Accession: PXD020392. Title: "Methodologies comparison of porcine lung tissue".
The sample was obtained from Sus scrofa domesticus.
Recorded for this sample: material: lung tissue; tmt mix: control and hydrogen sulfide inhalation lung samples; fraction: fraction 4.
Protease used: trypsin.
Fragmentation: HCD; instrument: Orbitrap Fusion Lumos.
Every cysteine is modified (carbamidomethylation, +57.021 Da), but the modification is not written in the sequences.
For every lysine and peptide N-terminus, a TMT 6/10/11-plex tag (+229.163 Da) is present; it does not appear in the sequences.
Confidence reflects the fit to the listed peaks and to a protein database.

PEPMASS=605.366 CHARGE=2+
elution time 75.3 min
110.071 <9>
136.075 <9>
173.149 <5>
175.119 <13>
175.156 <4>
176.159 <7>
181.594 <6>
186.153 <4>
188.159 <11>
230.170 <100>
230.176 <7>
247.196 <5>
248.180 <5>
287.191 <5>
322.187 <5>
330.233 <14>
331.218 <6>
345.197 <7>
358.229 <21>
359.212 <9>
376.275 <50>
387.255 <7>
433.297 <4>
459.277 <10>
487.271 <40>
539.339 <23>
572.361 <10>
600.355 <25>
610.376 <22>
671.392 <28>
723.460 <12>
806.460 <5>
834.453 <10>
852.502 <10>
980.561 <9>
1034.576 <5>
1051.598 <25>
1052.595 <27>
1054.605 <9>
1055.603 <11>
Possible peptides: {"GAELAYK": "99%"}
Mods: only the fixed ones; Molecular formula: C50[13C]8H94N10[15N]2O15; Calculated mass: 1208.7171 Da; Bonds covered: 6 of 6; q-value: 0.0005; Residues the ladder does not order: none
Interpreted peaks: Y immonium 136.075; intact tag 230.170; b1 287.191; a2 330.233; b2 358.229; y1 376.275; a3 459.277; b3 487.271; y2 539.339; a4 572.361; b4 600.355; y3 610.376; b5 671.392; y4 723.460; a6 806.460; b6 834.453; y5 852.502